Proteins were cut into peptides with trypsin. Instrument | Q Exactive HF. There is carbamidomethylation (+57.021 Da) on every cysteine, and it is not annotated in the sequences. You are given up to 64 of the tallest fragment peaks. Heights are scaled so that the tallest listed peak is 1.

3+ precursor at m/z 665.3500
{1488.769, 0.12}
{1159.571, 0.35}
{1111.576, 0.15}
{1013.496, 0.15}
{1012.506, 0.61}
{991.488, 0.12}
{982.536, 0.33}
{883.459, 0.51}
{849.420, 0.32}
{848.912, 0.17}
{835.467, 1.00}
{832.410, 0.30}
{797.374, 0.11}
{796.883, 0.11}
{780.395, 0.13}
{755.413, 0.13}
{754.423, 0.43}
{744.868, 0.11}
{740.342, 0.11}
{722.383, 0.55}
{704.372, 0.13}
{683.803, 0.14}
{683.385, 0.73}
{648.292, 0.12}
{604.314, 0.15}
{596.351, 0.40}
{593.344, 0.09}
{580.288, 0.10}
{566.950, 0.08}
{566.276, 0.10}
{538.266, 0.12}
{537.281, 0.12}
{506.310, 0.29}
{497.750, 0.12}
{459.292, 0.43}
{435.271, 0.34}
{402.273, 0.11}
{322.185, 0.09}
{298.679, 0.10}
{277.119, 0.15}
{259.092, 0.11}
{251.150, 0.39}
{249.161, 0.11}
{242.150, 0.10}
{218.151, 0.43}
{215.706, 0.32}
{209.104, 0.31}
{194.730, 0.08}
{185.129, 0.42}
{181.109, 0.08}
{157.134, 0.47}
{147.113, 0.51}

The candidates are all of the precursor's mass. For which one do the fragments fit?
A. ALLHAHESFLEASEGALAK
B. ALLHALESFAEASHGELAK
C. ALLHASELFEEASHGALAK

ALLHASELFEEASHGALAK (C). Count the b and y ions that match: 13 for A, 14 for B and 25 for C.

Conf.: very strong, 99%
Ion assignments:
mz,ion
147.113,y1
218.151,y2
402.273,y4
459.292,y5
596.351,y6
298.679,y6²⁺
683.385,y7
754.423,y8
883.459,y9
1012.506,y10
1159.571,y11
580.288,y11²⁺
744.868,y14²⁺
780.395,y15²⁺
848.912,y16²⁺
185.129,b2
435.271,b4
506.310,b5
593.344,b6
722.383,b7
835.467,b8
982.536,b9
1111.576,b10
796.883,b15²⁺
832.410,b16²⁺
497.750,y10-H2O²⁺
704.372,b7-H2O
157.134,a2
181.109,int HA-CO
209.104,int HA
242.150,int GAL
251.150,int LH
259.092,int EE
277.119,int FE
322.185,int LHA
849.420,y16²⁺ isotope